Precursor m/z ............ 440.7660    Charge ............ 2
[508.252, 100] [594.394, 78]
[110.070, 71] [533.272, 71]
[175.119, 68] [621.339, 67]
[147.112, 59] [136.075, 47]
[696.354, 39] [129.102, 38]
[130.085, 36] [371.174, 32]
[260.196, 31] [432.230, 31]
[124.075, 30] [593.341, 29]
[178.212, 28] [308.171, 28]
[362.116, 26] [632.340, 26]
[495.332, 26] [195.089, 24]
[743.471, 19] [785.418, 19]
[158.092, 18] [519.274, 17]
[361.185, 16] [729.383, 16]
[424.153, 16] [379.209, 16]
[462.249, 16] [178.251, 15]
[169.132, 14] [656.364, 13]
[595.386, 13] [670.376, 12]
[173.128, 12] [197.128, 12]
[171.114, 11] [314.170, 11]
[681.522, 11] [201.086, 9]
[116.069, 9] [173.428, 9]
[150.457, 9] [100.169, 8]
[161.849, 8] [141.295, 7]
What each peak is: y1 147.112, y2 260.196, y7 743.471, b2 195.089, b3 308.171, b4 379.209, b5 508.252, b6 621.339, y1-H2O 129.102, y1-NH3 130.085, a6 593.341, int IAE 314.170, imm H 110.070
Best hit: HGIAEIIK
P(correct): 0.99
Modifications: none
Molecular formula: C40H69N11O11
Intensity explained: 40%
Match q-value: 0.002

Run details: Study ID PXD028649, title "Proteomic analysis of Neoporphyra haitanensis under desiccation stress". Sample species: Pyropia haitanensis. Cleavage enzyme: trypsin. The spectra come from Orbitrap Fusion Lumos, and fragmentation was by HCD.